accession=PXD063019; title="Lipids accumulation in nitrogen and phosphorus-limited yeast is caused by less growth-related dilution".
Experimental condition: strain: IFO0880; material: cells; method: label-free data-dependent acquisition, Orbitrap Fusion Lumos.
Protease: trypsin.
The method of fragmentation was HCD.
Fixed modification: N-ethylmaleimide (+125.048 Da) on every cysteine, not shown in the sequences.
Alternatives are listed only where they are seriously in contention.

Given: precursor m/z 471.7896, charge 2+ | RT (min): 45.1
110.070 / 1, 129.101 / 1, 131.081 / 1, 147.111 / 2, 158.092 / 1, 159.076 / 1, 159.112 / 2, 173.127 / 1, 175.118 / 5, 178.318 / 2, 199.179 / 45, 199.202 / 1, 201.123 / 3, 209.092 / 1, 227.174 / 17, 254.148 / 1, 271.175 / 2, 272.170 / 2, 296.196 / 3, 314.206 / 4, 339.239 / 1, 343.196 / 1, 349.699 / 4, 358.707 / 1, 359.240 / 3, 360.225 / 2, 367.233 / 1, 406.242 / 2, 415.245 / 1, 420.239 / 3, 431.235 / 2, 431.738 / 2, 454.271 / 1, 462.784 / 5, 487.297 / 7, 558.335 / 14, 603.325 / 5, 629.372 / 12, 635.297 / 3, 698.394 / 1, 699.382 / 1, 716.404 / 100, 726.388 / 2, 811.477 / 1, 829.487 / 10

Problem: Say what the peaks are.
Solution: 716.40 (y7), 199.18 (a2), 227.17 (b2), 558.34 (y5), 629.37 (y6), 829.49 (y8), 487.30 (y4), 175.12 (y1), 462.78 (precursor-H2O++), 314.21 (b3), 349.70 (y7-H2O++), 201.12 (internal-LS), 359.24 (y3), 296.20 (b3-H2O), 271.18 (y2-NH3), 406.24 (y8-H2O++), 699.38 (y7-NH3), 159.08 (internal-SA), 358.71 (y7++), 698.39 (y7-H2O), 367.23 (b4-H2O), 131.08 (internal-SA-CO), 811.48 (y8-H2O), 415.25 (y8++), 158.09 (y1-NH3), 173.13 (internal-LS-CO), 343.20 (internal-LSAA)

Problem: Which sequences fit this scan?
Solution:
1. LLSAAQALR (confidence 99%)

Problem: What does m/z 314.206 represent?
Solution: The ion b3 accounts for m/z 314.206: the first 3 residues (LLS), charge 1+.